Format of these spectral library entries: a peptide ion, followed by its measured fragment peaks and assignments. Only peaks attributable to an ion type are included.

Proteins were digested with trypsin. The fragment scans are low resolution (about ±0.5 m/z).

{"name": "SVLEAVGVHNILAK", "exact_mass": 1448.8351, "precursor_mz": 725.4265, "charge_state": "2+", "mz_array": [314.2, 411.2, 482.3, 483.4, 500.3, 511.4, 558.5, 575.9, 581.3, 632.7, 638.4, 656.4, 677.4, 695.5, 696.6, 716.5, 737.3, 755.4, 794.5, 795.6, 851.5, 852.6, 892.5, 893.5, 950.6, 951.6, 1006.5, 1021.5, 1022.7, 1119.6, 1120.6, 1150.6, 1151.6, 1232.6, 1233.6, 1303.5, 1304.7], "intensity_array": [5, 4, 20, 4, 13, 5, 14, 12, 6, 40, 9, 4, 4, 50, 10, 17, 4, 4, 18, 5, 100, 22, 11, 5, 39, 8, 5, 31, 10, 14, 5, 13, 5, 17, 9, 14, 11], "label": ["y3-NH3", "b4-H2O", "b5-H2O", "b5-H2O 13C", "b5", "y10 2+", "y5", "y11 2+", "b6-H2O", "y12 2+", "b7-H2O", "b7", "y6-H2O", "y6", "y6 13C", "p-H2O 2+", "b8-H2O", "b8", "y7", "y7 13C", "y8", "y8 13C", "b9", "b9 13C", "y9", "y9 13C", "b10", "y10", "y10 13C", "b11", "b11 13C", "y11", "y11 13C", "b12", "b12 13C", "b13", "b13 13C"]}
Confidence: high, 99%

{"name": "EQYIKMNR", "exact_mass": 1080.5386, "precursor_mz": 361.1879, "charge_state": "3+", "mz_array": [157.2, 175.2, 258.2, 267.8, 274.7, 289.3, 331.2, 331.9, 355.4, 397.3, 412.8, 420.3, 534.4, 548.2, 662.4], "intensity_array": [16, 6, 30, 25, 9, 56, 12, 100, 12, 39, 15, 63, 12, 15, 17], "label": ["y1-H2O", "y1", "b2", "b4 2+", "y4 2+", "y2", "y5 2+", "b5 2+", "p-H2O 3+", "b6 2+", "y6 2+", "y3", "b4", "y4", "b5"]}
Confidence: high, 98%

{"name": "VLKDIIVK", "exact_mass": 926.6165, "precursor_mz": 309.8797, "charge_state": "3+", "mz_array": [147.1, 185.2, 213.1, 303.9, 358.4, 415.0], "intensity_array": [2, 13, 7, 21, 100, 66], "label": ["y1", "a2", "b2", "p-H2O 3+", "y6 2+", "y7 2+"]}
Confidence: high, 98%